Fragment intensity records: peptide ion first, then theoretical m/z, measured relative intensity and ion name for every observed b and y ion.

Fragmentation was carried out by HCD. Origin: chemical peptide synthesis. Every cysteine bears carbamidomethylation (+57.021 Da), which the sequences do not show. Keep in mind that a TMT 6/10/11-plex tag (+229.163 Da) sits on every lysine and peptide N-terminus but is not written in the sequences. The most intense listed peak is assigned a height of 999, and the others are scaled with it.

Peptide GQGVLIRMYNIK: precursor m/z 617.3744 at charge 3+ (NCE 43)
    287.192 = 140 = b1
    376.276 = 999 = y1
    415.250 = 160 = b2
    472.272 = 400 = b3
    477.308 = 70 = b7++
    489.360 = 539 = y2
    527.307 = 30 = y6++
    571.340 = 669 = b4
    603.403 = 220 = y3
    624.360 = 40 = b9++
    640.392 = 30 = y8++
    681.382 = 150 = b10++
    684.424 = 549 = b5
    718.436 = 20 = y10++
    766.466 = 180 = y4
    797.508 = 110 = b6
    897.507 = 140 = y5

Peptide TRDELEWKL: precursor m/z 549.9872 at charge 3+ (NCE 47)
    132.102 = 118 = y1
    244.163 = 220 = b2++
    301.677 = 984 = b3++
    331.218 = 206 = b1
    366.198 = 735 = b4++
    422.740 = 191 = b5++
    487.261 = 426 = b6++
    487.319 = 88 = b2
    489.360 = 999 = y2
    580.301 = 73 = b7++
    602.346 = 235 = b3
    675.439 = 529 = y3
    731.389 = 294 = b4
    804.482 = 235 = y4
    844.473 = 162 = b5
    917.566 = 88 = y5
    973.515 = 411 = b6
    1159.594 = 118 = b7

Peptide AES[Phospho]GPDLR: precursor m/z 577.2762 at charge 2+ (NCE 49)
    175.119 = 509 = y1
    288.203 = 999 = y2
    301.207 = 170 = b1
    430.250 = 110 = b2
    500.283 = 30 = y4
    557.304 = 70 = y5

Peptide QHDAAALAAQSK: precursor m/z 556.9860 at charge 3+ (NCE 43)
    232.158 = 20 = y2++
    248.147 = 50 = b2++
    305.661 = 649 = b3++
    341.180 = 899 = b4++
    358.229 = 60 = b1
    376.276 = 200 = y1
    376.698 = 999 = b5++
    412.217 = 440 = b6++
    463.308 = 340 = y2
    468.759 = 30 = b7++
    495.288 = 50 = b2
    591.366 = 150 = y3
    610.315 = 110 = b3
    662.403 = 150 = y4
    681.352 = 70 = b4
    733.441 = 90 = y5
    752.389 = 120 = b5
    823.426 = 130 = b6
    846.525 = 10 = y6
    936.510 = 20 = b7
    1007.547 = 10 = b8

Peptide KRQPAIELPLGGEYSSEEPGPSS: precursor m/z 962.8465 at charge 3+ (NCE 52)
    106.050 = 30 = y1
    193.082 = 250 = y2
    290.135 = 999 = y3
    294.218 = 30 = b1++
    347.156 = 390 = y4
    372.268 = 130 = b2++
    436.298 = 80 = b3++
    444.209 = 290 = y5
    484.824 = 90 = b4++
    520.342 = 360 = b5++
    576.885 = 250 = b6++
    587.428 = 190 = b1
    641.406 = 809 = b7++
    697.948 = 160 = b8++
    743.529 = 140 = b2
    746.474 = 80 = b9++
    803.016 = 20 = b10++
    831.527 = 40 = b11++
    860.038 = 30 = b12++
    871.588 = 20 = b3
    968.641 = 30 = b4
    1039.678 = 40 = b5
    1152.762 = 20 = b6
    1281.804 = 140 = b7

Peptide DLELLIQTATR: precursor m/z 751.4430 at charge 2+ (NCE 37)
    175.119 = 480 = y1
    276.167 = 60 = y2
    345.197 = 699 = b1
    347.204 = 70 = y3
    448.251 = 100 = y4
    458.281 = 210 = b2
    576.310 = 120 = y5
    587.324 = 639 = b3
    689.394 = 200 = y6
    700.408 = 759 = b4
    802.478 = 270 = y7
    813.492 = 999 = b5
    915.562 = 370 = y8
    926.576 = 460 = b6
    1044.605 = 280 = y9
    1054.635 = 160 = b7
    1155.682 = 50 = b8
    1157.689 = 500 = y10

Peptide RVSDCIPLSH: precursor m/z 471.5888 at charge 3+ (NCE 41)
    156.077 = 849 = y1
    193.639 = 30 = b1++
    243.109 = 240 = y2
    286.690 = 20 = b3++
    344.203 = 999 = b4++
    356.193 = 30 = y3
    386.271 = 40 = b1
    424.218 = 679 = b5++
    453.246 = 30 = y4
    480.760 = 160 = b6++
    529.287 = 90 = b7++
    572.372 = 20 = b3
    585.829 = 10 = b8++
    687.399 = 420 = b4
    847.429 = 240 = b5
    960.513 = 120 = b6